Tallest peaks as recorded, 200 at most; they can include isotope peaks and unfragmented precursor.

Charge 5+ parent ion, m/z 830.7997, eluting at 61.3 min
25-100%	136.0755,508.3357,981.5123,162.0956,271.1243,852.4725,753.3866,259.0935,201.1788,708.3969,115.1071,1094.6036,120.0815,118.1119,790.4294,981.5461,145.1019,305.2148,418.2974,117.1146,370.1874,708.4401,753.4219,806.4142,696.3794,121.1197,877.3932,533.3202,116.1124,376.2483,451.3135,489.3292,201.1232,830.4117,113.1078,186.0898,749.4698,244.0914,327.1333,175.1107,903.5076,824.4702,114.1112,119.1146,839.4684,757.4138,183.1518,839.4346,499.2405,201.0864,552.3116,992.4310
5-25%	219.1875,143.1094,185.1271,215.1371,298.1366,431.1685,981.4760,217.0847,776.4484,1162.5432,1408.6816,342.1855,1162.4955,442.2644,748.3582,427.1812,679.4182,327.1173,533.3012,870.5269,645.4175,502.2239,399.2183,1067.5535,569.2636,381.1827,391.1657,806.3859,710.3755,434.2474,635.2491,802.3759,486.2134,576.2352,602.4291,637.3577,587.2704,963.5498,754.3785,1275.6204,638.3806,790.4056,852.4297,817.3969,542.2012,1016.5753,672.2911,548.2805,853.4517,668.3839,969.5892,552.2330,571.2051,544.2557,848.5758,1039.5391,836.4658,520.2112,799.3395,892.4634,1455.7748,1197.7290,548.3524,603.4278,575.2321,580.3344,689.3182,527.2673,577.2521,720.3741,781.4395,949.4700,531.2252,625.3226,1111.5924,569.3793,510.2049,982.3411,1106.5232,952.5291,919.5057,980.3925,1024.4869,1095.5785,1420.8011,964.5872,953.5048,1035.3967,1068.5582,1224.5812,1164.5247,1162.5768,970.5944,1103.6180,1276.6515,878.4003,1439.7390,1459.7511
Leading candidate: (+304.21)-LDYGVELQDTVMMGADYYQTEAEIASLMAEGK(+304.21) (prob. 90%)
Chemical formula: C167[13C]14H285N41[15N]2O61S3
Share of listed intensity explained: 27%
Backbone bonds with an ion: 11 of 31
From protein: Glucose-1-phosphate adenylyltransferase (Ahy_A07g035518, A0A445CE34)
Location: 428-459
Taxon: Arachis hypogaea
Neutral mass: 4148.962 Da
Order not fixed by the main ion series: Q8-S26, M28-E30
Ions assigned: {"451.3135": "y(1)", "508.3357": "y(2)", "839.4684": "y(5)", "952.5291": "y(6)", "418.2974": "b(1)", "533.3202": "b(2)", "696.3794": "b(3)", "753.4219": "b(4)", "852.4725": "b(5)", "981.5123": "b(6)", "1094.6036": "b(7)", "668.3839": "a(3)", "244.0914": "int. GAD", "399.2183": "int. GVEL", "486.2134": "int. ELQD", "136.0755": "immonium Y", "113.1078": "tag reporter", "114.1112": "tag reporter", "115.1071": "tag reporter", "116.1124": "tag reporter", "117.1146": "tag reporter", "118.1119": "tag reporter", "119.1146": "tag reporter", "121.1197": "tag reporter"}

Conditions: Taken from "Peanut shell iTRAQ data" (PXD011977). The sample is from Arachis hypogaea. The sample: run type: fraction series; material: shell; extract: high-pH reversed-phase peptide fraction; itraq channels: mixed treatment conditions. Protein digestion was performed with trypsin. The mass spectrometer used for acquisition was TripleTOF 5600.